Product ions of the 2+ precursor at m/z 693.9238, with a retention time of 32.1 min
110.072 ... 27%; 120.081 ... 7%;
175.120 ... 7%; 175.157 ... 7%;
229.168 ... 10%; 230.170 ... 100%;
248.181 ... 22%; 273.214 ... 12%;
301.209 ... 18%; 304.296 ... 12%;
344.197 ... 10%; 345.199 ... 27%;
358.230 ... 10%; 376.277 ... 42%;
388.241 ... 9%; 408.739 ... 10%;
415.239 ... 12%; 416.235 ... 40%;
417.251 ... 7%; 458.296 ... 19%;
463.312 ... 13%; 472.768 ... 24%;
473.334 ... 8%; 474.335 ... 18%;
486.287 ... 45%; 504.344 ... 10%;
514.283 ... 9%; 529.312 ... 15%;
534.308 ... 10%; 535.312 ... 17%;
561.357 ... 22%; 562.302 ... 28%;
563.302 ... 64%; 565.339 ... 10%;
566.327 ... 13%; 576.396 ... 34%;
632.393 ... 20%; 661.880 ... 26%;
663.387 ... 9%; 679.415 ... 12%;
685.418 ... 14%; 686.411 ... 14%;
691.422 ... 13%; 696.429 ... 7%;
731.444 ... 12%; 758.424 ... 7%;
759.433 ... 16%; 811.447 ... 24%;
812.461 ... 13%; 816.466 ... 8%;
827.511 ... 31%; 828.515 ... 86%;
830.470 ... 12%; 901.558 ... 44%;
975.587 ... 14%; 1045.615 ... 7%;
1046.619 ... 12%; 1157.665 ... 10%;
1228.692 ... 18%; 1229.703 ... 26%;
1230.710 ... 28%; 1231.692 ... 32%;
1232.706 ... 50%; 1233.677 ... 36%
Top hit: (tmt)-AGQPIDLSK(tmt), 0.99
PTMs: a TMT 6/10/11-plex tag on the N-terminus and a TMT 6/10/11-plex tag on K9; Elemental formula: C56[13C]8H109N13[15N]2O18; Mass error: +3.3 ppm; Backbone bonds with an ion: 7 of 8; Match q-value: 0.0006; Protein match: Coiled-coil and C2 domain-containing protein 1B (Cc2d1b, Q5FVK6); Protein positions: 574-582; Precursor neutral mass: 1385.833 Da
Peak annotations:
m/z 230.170: cleaved tag
m/z 273.214: a_1
m/z 301.209: b_1
m/z 358.230: b_2
m/z 376.277: y_1
m/z 458.296: a_3
m/z 463.312: y_2
m/z 486.287: b_3
m/z 535.312: y_8-NH3(2+)
m/z 565.339: b_4-H2O
m/z 576.396: y_3
m/z 685.418: prec-NH3(2+)
m/z 691.422: y_4
m/z 696.429: b_5
m/z 811.447: b_6
m/z 901.558: y_6

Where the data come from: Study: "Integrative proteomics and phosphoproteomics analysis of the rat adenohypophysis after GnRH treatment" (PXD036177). The sample is from Rattus norvegicus. The sample: material: adenohypophysis; multiplexed conditions: negative control and GnRH (gonadorelin) treated. The digest was prepared with trypsin. Spectra from Q Exactive HF, fragmentation method HCD.